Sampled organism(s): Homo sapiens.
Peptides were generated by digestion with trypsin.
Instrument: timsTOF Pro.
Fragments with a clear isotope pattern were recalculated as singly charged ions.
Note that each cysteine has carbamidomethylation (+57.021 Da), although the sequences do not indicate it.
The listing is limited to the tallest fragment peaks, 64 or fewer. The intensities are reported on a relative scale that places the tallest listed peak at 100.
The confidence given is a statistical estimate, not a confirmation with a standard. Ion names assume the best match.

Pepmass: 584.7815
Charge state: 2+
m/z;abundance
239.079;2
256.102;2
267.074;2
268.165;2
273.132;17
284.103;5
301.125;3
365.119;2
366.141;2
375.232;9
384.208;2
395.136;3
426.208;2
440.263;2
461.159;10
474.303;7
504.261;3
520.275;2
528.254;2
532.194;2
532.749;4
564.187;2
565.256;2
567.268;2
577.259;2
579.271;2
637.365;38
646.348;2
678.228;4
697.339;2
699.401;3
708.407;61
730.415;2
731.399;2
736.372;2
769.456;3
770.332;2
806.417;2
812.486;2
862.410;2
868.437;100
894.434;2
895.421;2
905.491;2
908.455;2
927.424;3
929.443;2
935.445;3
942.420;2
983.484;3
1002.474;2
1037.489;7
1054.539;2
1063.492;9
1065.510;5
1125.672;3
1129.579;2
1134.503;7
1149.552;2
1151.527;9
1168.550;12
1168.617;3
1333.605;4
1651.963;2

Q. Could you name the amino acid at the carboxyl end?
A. Arginine (R).

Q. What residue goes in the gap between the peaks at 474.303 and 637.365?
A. The spacing comes out at 163.062. That corresponds to tyrosine (Y), residue mass 163.063.

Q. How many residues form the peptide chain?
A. The peptide is 9 residues long.

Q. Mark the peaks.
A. y3 (375.232), y4 (474.303), y5 (637.365), y6 (708.407), y7 (868.437), b2 (301.125), b3 (461.159), b4 (532.194), y7-NH3^2 (426.208), y8-NH3 (1037.489), b2-NH3 (284.103), b5-NH3 (678.228), a2 (273.132), prec (1168.550), int. CAY (395.136)

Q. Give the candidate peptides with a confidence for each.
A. NWCAYVVTR
Est. probability: 0.99